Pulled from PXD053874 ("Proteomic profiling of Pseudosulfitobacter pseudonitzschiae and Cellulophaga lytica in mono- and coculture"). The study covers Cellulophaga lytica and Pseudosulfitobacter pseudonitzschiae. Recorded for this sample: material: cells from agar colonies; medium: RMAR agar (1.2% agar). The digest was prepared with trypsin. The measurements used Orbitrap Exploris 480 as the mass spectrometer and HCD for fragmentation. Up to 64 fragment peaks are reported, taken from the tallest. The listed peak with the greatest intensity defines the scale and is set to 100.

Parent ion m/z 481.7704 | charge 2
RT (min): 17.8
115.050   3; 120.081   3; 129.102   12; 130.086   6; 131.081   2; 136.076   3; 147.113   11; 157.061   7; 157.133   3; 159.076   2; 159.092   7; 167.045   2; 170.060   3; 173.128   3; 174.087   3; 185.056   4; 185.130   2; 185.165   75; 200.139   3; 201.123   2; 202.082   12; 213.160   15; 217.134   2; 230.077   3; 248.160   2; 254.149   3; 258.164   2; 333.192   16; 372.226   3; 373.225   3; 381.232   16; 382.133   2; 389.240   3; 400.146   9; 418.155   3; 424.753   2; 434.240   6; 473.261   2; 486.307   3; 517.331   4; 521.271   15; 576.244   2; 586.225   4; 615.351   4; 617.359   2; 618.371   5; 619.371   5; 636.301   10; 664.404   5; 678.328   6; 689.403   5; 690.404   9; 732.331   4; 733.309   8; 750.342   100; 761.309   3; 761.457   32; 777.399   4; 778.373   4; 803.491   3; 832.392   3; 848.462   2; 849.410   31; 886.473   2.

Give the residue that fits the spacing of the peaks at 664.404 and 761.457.
The peaks are 97.053 apart, matching proline (P) with residue mass 97.053.

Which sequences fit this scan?
SNPFKLEK
Est. probability: 0.99

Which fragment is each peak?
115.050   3 [n/a]; 120.081   3 [immonium F]; 129.102   12 [y1-H2O]; 130.086   6 [y1-NH3]; 131.081   2 [n/a]; 136.076   3 [n/a]; 147.113   11 [y1]; 157.061   7 [n/a]; 157.133   3 [n/a]; 159.076   2 [n/a]; 159.092   7 [n/a]; 167.045   2 [n/a]; 170.060   3 [n/a]; 173.128   3 [n/a]; 174.087   3 [a2]; 185.056   4 [b2-NH3]; 185.130   2 [n/a]; 185.165   75 [n/a]; 200.139   3 [n/a]; 201.123   2 [n/a]; 202.082   12 [b2]; 213.160   15 [n/a]; 217.134   2 [n/a]; 230.077   3 [n/a]; 248.160   2 [n/a]; 254.149   3 [n/a]; 258.164   2 [n/a]; 333.192   16 [n/a]; 372.226   3 [y6-H2O^2+]; 373.225   3 [n/a]; 381.232   16 [y6^2+]; 382.133   2 [n/a]; 389.240   3 [y3]; 400.146   9 [n/a]; 418.155   3 [n/a]; 424.753   2 [n/a]; 434.240   6 [n/a]; 473.261   2 [precursor-NH3^2+]; 486.307   3 [n/a]; 517.331   4 [y4]; 521.271   15 [n/a]; 576.244   2 [n/a]; 586.225   4 [n/a]; 615.351   4 [n/a]; 617.359   2 [n/a]; 618.371   5 [n/a]; 619.371   5 [n/a]; 636.301   10 [n/a]; 664.404   5 [y5]; 678.328   6 [n/a]; 689.403   5 [n/a]; 690.404   9 [n/a]; 732.331   4 [n/a]; 733.309   8 [n/a]; 750.342   100 [n/a]; 761.309   3 [n/a]; 761.457   32 [y6]; 777.399   4 [n/a]; 778.373   4 [n/a]; 803.491   3 [n/a]; 832.392   3 [n/a]; 848.462   2 [n/a]; 849.410   31 [n/a]; 886.473   2 [n/a].
Another precursor seems to contribute: LVNDSTWK [z=2] - b2 213.160, y2 333.192, y3 434.240, y4 521.271, y5 636.301, y6 750.342, y7 849.410